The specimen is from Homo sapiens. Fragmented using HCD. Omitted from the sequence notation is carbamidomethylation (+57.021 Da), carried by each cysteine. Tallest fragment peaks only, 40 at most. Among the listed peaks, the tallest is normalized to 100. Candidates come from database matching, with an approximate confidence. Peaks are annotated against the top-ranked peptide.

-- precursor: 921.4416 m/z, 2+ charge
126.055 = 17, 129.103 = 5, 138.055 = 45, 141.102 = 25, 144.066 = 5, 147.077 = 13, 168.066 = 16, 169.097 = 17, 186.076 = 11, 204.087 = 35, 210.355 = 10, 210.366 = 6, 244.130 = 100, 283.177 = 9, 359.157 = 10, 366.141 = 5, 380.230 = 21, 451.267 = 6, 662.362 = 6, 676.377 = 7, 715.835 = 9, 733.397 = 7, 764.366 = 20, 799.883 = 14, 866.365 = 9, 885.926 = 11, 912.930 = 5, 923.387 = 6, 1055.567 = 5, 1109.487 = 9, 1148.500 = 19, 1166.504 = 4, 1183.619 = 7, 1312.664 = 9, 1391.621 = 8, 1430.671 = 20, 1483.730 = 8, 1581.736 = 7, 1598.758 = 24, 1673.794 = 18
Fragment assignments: y1 +Q at 147.077; y2 +P at 244.130; y3 +N(+0.98) at 359.157; y10 at 1109.487; y11 +G at 1166.504; y13 +PQ at 1391.621; y16 +PGK at 1673.794; y17++ +P at 885.926; b2 +AP at 169.097; b5 +PGK at 451.267; b7 +PQ at 676.377; b8 +G at 733.397; b11 +PPQ at 1055.567; b12 +Q at 1183.619; b13 +E at 1312.664; b15 +GN at 1483.730; b16 +N(+0.98) at 1598.758; b16++ at 799.883; y11-H2O at 1148.500; b16-NH3 at 1581.736; a2 at 141.102; parent-NH3++ at 912.930; PGK internal at 283.177; PPGK internal at 380.230
What it could be:
1. APPGKPQGPPQQEGNN(+0.98)PQ: 99%
PTMs: deamidation on N16; Elemental formula: C78H120N24O28; Precursor mass error: -0.9 ppm; Intensity explained: 62%; Backbone bonds with an ion: 11 of 17; Measured neutral mass: 1840.869 Da